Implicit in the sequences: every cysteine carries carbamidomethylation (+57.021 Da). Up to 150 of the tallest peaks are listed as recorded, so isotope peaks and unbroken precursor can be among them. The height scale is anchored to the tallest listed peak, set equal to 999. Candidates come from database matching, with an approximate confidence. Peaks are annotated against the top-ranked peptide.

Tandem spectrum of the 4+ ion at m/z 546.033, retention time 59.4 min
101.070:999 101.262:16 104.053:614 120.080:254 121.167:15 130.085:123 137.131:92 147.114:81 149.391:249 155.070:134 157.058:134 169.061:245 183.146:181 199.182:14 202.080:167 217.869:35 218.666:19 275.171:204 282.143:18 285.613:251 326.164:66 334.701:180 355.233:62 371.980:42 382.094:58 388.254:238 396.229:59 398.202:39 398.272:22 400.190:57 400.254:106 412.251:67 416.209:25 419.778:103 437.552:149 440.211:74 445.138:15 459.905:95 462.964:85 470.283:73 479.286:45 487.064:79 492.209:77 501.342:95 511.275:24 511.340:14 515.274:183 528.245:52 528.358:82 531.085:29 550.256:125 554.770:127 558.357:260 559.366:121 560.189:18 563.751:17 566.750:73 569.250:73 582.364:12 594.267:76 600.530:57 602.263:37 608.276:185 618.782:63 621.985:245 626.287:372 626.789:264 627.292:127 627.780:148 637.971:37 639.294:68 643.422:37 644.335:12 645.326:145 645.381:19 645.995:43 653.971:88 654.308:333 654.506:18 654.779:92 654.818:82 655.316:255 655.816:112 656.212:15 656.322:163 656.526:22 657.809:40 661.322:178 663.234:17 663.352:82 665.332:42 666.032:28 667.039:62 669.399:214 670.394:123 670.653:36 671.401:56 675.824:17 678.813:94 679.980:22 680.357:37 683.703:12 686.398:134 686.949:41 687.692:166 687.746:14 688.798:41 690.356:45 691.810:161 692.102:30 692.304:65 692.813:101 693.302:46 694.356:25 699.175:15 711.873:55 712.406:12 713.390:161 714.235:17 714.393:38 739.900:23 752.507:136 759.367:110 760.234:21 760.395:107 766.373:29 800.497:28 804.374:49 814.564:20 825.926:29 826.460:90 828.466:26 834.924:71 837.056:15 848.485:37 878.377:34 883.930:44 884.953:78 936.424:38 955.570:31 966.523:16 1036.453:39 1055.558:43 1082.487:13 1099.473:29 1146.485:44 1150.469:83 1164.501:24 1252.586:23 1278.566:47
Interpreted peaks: immonium Q = 101.070, immonium M = 104.053, immonium F = 120.080, y1-NH3 = 130.085, y1 = 147.114, b2 = 202.080, y3 = 275.171, internal IIGA = 355.233, y4 = 388.254, b4-H2O = 398.202, y8++ = 400.254, internal LQGI = 412.251, b4 = 416.209, y5 = 501.342, b5 = 515.274, y10++ = 550.256, y6 = 558.357, b6-H2O = 644.335, b6-NH3 = 645.326, y7-NH3 = 669.399, y13++ = 711.873, y14++ = 760.395, y10-NH3 = 1082.487
Plausible peptides:
#1 NSTIVFPLPIDM[+15.9949]LQGIIGAK, carrying a calcium ion in place of two protons (+37.947 Da) at an undetermined site 0.90
Source protein: Stomatin (STOM, P27105)
Residues: 264-283

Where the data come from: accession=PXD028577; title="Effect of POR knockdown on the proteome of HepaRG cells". Taxon: Homo sapiens. Conditions of this sample: strain: HepaRG; material: differentiated HepaRG cells. Enzyme: trypsin. MS used: 6550 iFunnel Q-TOF LC/MS.